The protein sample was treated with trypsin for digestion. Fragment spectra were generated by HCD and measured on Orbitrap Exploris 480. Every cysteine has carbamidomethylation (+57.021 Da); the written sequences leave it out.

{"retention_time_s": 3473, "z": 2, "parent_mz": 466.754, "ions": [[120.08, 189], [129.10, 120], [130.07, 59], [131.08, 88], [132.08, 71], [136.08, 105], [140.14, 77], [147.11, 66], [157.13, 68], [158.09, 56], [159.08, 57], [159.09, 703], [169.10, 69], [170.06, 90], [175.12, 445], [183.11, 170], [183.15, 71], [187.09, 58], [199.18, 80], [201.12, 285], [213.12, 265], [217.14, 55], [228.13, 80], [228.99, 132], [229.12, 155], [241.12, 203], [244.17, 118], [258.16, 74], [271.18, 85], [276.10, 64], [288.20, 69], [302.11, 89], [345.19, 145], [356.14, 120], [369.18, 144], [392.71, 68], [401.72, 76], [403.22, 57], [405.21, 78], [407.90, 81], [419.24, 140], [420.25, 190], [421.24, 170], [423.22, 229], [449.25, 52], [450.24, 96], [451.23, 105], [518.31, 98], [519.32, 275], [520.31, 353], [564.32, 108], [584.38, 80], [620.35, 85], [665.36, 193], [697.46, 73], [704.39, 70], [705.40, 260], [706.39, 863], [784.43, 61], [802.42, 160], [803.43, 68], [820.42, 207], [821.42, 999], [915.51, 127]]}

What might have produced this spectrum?
IDWVMLR (95%)

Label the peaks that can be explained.
y(1)-NH3 at 158.09 | imm(W) at 159.09 | y(1) at 175.12 | a(2) at 201.12 | b(2) at 229.12 | y(2)-NH3 at 271.18 | y(2) at 288.20 | y(3) at 419.24 | y(4) at 518.31 | y(5) at 704.39